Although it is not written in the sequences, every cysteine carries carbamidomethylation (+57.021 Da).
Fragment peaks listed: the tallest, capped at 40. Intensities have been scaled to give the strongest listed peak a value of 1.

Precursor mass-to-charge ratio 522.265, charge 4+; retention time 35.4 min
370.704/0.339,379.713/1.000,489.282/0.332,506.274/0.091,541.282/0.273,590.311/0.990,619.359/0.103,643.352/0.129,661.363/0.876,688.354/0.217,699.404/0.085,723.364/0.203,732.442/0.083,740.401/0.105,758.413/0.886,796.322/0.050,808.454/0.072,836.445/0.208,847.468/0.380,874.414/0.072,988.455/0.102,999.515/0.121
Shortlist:
#1 KLASLADLYVNDAFGTAHR, carrying an aluminium ion in place of three protons (+23.958 Da) at an undetermined site [weak]
Peak annotations: y5 (541.28); y6 (688.35); y8 (874.41); y9 (988.46); b7 (723.36); b8 (836.45); b9 (999.52); a8 (808.45)

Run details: Biological source: Arabidopsis thaliana. Sample conditions: strain: Col-0; time: 2.5 weeks growth; medium: soil, 16 hour photoperiod. Proteolytic enzyme: trypsin. These spectra were measured on Q Exactive.